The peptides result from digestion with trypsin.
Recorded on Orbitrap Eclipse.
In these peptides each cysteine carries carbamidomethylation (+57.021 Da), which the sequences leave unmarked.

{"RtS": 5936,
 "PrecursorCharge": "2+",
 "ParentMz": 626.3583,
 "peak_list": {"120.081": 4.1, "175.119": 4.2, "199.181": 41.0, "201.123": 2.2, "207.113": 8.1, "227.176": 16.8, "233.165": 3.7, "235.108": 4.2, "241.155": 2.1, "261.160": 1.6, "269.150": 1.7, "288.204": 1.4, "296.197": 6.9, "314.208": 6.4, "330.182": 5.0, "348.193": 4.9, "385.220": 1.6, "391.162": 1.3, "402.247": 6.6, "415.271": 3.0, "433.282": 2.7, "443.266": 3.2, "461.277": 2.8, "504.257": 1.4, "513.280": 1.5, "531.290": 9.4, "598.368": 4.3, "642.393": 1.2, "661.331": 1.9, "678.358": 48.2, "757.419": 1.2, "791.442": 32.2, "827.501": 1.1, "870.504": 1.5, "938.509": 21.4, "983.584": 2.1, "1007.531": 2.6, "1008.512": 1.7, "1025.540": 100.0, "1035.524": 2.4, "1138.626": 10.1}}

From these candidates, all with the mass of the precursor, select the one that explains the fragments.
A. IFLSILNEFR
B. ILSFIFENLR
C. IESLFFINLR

ILSFIFENLR, candidate B. Count the b and y ions that match: 6 for A, 13 for B and 4 for C.

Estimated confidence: 99%
What each peak is: 1025.540 [y8]; 678.358 [y5]; 199.181 [a2]; 791.442 [y6]; 938.509 [y7]; 227.176 [b2]; 1138.626 [y9]; 531.290 [y4]; 207.113 [int SF-CO]; 296.197 [b3-H2O]; 402.247 [y3]; 314.208 [b3]; 330.182 [int LSF-H2O]; 348.193 [int LSF]; 175.119 [y1]; 235.108 [int SF]; 120.081 [F immonium]; 233.165 [int FI-CO]; 443.266 [b4-H2O]; 461.277 [b4]; 433.282 [a4]; 1007.531 [y8-H2O]; 201.123 [int LS]; 661.331 [y5-NH3]; 1008.512 [y8-NH3]; 261.160 [int FI]; 385.220 [y3-NH3]; 513.280 [y8++]; 288.204 [y2]; 391.162 [int FEN]